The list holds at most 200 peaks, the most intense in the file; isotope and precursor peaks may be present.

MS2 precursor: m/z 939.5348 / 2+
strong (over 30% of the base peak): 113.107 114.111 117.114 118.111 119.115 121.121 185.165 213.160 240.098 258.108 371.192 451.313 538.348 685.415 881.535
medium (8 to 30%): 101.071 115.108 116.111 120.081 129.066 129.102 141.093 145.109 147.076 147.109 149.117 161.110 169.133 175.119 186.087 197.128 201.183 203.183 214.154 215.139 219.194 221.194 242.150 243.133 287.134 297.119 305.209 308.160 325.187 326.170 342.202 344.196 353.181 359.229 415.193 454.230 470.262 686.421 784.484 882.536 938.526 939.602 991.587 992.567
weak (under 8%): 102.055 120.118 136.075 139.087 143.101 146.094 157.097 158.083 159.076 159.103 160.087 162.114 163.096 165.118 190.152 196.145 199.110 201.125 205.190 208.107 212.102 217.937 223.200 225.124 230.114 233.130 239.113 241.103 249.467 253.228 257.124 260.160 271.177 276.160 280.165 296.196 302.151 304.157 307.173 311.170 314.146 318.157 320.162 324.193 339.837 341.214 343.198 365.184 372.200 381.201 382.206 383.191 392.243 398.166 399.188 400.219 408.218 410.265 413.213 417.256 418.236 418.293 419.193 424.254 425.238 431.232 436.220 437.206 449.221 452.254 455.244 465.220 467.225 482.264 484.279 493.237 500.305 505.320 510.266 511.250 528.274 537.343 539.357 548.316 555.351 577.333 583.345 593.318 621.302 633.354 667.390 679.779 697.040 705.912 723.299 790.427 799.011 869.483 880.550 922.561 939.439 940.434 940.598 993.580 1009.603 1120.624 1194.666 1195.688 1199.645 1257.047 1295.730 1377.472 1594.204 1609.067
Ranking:
- VLEQLTGQQPVFSK(+304.21)	99%
PTMs: an iTRAQ 8-plex tag on K14; Theoretical neutral mass: 1877.0565 Da; Neutral mass: 1877.055 Da; Residues whose order the peaks leave open: V1-L2, G7-Q8
Identified fragments: 451.313 y1; 538.348 y2; 685.415 y3; 784.484 y4; 881.535 y5; 1009.603 y6; 1194.666 y8; 1295.730 y9; 213.160 b2; 342.202 b3; 470.262 b4; 583.345 b5; 869.483 b8; 991.587 y6-H2O; 992.567 y6-NH3; 1120.624 y7-NH3; 324.193 b3-H2O; 452.254 b4-H2O; 185.165 a2; 555.351 a5; 287.134 int. TGQ; 314.146 int. GQQ; 325.187 int. QPV; 343.198 int. QLT; 344.196 int. PVF; 353.181 int. LEQ-H2O; 371.192 int. LEQ; 400.219 int. QLTG; 415.193 int. TGQQ; 101.071 immonium Q; 102.055 immonium E; 305.209 intact tag; 113.107 tag reporter; 114.111 tag reporter; 115.108 tag reporter; 116.111 tag reporter; 117.114 tag reporter; 118.111 tag reporter; 119.115 tag reporter; 120.118 tag reporter; 121.121 tag reporter; 686.421 y3 M+1; 882.536 y5 M+1

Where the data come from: Taxonomy: Phaeodactylum tricornutum. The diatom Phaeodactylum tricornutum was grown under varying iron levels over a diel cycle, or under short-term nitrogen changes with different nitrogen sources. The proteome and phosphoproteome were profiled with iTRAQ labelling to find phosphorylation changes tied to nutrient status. Conditions of this sample: material: cells. Cleaved with trypsin. The measurements were made on LTQ Orbitrap Velos.